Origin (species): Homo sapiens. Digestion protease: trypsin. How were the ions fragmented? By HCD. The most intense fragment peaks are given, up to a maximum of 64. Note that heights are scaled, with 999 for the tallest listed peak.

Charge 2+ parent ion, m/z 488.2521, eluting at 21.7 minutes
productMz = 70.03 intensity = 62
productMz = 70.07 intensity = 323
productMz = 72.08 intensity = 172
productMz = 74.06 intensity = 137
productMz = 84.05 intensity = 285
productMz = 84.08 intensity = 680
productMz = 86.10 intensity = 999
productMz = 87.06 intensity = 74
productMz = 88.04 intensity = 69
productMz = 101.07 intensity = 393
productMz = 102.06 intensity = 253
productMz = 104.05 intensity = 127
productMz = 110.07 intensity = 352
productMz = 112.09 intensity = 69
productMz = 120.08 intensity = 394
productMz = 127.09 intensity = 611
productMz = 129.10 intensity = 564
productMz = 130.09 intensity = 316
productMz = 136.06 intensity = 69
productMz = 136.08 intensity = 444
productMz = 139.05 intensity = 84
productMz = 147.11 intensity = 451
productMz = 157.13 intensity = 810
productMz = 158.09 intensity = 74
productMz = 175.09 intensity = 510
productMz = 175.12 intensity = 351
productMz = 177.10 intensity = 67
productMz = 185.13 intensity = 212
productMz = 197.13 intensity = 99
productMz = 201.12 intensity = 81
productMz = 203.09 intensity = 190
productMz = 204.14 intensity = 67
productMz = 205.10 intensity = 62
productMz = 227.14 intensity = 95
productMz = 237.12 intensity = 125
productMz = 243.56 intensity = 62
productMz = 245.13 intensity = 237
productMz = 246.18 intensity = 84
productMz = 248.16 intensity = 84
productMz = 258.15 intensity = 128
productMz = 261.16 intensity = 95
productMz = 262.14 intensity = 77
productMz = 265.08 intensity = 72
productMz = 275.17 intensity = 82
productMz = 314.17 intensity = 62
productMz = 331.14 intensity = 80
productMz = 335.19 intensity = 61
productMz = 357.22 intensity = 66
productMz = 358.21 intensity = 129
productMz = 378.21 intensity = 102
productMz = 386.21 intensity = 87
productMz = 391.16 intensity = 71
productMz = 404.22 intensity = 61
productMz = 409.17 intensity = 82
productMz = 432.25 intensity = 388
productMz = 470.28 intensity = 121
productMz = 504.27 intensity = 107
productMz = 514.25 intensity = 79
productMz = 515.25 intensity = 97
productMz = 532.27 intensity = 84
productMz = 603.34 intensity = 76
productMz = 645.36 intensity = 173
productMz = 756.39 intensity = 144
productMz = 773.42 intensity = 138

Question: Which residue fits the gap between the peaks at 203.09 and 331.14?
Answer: The gap comes to 128.05. The residue that fits is glutamine (Q), residue mass 128.06.

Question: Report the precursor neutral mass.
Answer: 974.490 Da, found by subtracting 1.00728 from the m/z and multiplying the difference by 2.

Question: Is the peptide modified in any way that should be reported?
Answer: No, none.

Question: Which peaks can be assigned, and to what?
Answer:
m/z 147.11: y1
m/z 275.17: y2
m/z 404.22: y3
m/z 532.27: y4
m/z 645.36: y5
m/z 773.42: y6
m/z 203.09: b2
m/z 331.14: b3
m/z 129.10: y1-H2O
m/z 130.09: y1-NH3
m/z 258.15: y2-NH3
m/z 515.25: y4-NH3
m/z 756.39: y6-NH3
m/z 378.21: y6-H2O++
m/z 175.09: a2
m/z 84.05: imm. E-H2O
m/z 84.08: imm. K-NH3
m/z 86.10: imm. L/I
m/z 101.07: imm. Q
m/z 102.06: imm. E
m/z 104.05: imm. M

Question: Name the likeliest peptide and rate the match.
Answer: AMQIQEQK
Confidence in the match: very strong, 99%